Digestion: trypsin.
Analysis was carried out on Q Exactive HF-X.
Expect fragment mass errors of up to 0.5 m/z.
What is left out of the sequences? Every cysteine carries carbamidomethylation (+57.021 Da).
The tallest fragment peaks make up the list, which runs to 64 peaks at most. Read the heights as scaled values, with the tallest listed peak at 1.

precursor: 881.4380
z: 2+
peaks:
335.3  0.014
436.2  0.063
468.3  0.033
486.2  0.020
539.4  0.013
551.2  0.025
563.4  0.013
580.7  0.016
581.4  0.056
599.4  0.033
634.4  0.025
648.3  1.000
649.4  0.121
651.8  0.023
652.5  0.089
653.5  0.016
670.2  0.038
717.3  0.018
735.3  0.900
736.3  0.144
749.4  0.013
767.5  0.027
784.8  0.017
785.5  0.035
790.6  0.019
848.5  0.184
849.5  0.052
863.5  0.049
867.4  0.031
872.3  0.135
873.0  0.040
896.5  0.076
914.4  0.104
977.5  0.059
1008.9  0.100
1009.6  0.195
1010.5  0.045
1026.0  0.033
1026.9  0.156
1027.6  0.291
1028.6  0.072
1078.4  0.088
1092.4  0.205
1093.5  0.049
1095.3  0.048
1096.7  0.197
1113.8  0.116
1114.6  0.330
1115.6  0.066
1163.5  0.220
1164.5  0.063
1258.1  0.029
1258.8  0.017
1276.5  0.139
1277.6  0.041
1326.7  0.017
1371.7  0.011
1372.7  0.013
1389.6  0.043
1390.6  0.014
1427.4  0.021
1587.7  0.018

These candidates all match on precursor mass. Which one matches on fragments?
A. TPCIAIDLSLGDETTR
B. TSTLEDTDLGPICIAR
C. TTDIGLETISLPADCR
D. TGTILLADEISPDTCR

TGTILLADEISPDTCR, candidate D. Count of matched b and y ions: 1 for A, 3 for B, 4 for C and 21 for D.

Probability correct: 99%
Labelled peaks: y2 (335.3), y3 (436.2), y4 (551.2), y5 (648.3), y6 (735.3), y7 (848.5), y8 (977.5), y9 (1092.4), y10 (1163.5), y11 (1276.5), y12 (1389.6), b6 (599.4), b8 (785.5), b9 (914.4), b10 (1027.6), b11 (1114.6), b13 (1326.7), y6-H2O (717.3), y12-H2O (1371.7), b5-H2O (468.3), b6-H2O (581.4), b7-H2O (652.5), b8-H2O (767.5), b9-H2O (896.5), b10-H2O (1009.6), b11-H2O (1096.7), prec-H2O++ (872.3), y5 iso1 (649.4), b7-H2O iso1 (653.5), y6 iso1 (736.3), y7 iso1 (849.5), b10-H2O iso1 (1010.5), b10 iso1 (1028.6), y9 iso1 (1093.5), b11 iso1 (1115.6), y10 iso1 (1164.5), y11 iso1 (1277.6), y12 iso1 (1390.6)